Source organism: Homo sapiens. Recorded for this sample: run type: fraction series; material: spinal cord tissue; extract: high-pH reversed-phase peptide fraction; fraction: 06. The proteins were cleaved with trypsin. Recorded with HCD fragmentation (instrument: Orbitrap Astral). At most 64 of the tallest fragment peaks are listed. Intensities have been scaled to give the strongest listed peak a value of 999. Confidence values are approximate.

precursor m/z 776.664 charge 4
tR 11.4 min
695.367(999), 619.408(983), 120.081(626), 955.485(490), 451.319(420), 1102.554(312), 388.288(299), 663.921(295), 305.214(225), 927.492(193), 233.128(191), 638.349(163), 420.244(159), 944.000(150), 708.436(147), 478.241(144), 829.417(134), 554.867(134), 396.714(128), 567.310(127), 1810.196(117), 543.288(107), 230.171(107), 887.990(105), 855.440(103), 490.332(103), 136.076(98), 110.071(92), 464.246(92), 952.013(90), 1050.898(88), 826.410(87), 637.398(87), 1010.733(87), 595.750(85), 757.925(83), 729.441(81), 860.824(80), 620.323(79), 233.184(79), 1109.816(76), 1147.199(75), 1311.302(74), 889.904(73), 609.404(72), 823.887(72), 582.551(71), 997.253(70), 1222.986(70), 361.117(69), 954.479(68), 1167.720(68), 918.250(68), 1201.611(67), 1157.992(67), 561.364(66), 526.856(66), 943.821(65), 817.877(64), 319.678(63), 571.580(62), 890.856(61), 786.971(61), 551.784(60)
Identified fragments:
imm(F) 120.08
imm(Y) 136.08
cleaved tag 305.21
int DNM 361.12
b1 420.24
y1 451.32
int GK[+304.2071] 490.33
y5²⁺ 554.87
b2 567.31
y3 619.41
int FGK[+304.2071] 637.40
b3 638.35
y7²⁺ 663.92
b4 695.37
int AFGK[+304.2071] 708.44
y8²⁺ 729.44
a6 927.49
y12²⁺ 952.01
b6 955.49
b7 1102.55
b8 1201.61
Proposed peptides:
  [+304.2071]-DFAGPYFVSEDNMAFGK[+304.2071]PAK[+304.2071] (prob. 99%)
Modifications: a TMTpro tag on the N-terminus, a TMTpro tag on K17 and a TMTpro tag on K20 | Explained intensity: 60% | From protein: Transmembrane protein 222 (TMEM222, Q9H0R3) | Location: 85-104 | Taxon: Homo sapiens | Observed mass: 3102.627 Da | Order not shown by the fragments: P5-Y6, S9-N12, A14-F15, G16-K17, P18-A19